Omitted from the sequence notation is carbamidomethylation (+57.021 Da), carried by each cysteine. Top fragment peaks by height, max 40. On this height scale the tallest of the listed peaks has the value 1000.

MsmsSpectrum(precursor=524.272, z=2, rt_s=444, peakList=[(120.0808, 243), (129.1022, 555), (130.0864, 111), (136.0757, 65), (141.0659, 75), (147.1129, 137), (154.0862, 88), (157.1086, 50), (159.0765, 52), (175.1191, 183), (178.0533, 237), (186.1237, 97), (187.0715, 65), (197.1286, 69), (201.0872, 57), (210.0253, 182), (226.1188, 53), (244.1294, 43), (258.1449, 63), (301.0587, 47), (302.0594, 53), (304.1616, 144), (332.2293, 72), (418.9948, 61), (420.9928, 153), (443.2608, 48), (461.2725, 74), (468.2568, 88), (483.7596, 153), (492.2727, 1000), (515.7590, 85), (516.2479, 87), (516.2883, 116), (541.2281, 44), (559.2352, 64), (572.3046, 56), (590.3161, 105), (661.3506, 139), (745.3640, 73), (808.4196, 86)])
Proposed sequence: RM[Oxidation]IDVQNR
Probability: 70%
Lower-ranked matches: KEEEEKQK (10%)
The fragments do not clearly separate these candidates.
Precursor neutral mass: 1046.529 Da
Peak identities for the first candidate: y1-18 = 157.1086 | y1 = 175.1191 | b4-64 = 468.2568 | precursor-64^2 = 492.2727 | precursor-17^2 = 515.7590 | y4 = 516.2883

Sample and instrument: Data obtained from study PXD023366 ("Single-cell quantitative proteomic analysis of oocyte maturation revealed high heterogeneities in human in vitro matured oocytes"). Sample from Homo sapiens. Conditions of this sample: material: oocyte (single cell); time: metaphase II; treatment: in vivo maturation. For digestion, trypsin was used. The fragmentation method was HCD, and the measurements were made on Q Exactive HF.